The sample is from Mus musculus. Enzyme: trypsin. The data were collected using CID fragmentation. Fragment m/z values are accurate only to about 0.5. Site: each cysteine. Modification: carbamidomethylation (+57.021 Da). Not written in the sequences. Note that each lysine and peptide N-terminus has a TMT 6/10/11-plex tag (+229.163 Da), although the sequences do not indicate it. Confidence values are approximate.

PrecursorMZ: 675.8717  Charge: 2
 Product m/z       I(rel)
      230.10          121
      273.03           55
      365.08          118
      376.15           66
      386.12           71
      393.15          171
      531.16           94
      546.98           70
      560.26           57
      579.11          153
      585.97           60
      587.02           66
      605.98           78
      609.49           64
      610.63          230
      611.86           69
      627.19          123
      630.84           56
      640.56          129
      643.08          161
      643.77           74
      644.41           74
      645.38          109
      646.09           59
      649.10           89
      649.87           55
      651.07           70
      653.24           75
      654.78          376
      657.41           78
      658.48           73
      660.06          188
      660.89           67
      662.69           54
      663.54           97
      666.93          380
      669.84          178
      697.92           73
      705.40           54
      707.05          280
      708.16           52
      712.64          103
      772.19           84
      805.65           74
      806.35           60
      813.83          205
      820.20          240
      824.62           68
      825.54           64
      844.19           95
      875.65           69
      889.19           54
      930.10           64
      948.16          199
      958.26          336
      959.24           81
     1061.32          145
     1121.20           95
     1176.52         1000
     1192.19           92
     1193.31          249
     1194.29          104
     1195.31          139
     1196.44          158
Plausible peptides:
* YWQIQLDR (confident)
Modified residues: only the fixed ones; Formula: C60[13C]4H96N15[15N]O16; Monoisotopic mass: 1349.7295 Da; Cleavages seen: 7 of 7; Measured neutral mass: 1349.729 Da; Residues whose order the peaks leave open: none
Identified fragments: y4 (531.16); y6 (772.19); y7 (958.26); b1 (393.15); b2 (579.11); b3 (707.05); b4 (820.20); b5 (948.16); b6 (1061.32); b7 (1176.52); y2-NH3 (273.03); y3-NH3 (386.12); y5-NH3 (627.19); a1 (365.08); p-H2O 2+ (666.93); b3 13C (708.16); y7 13C (959.24)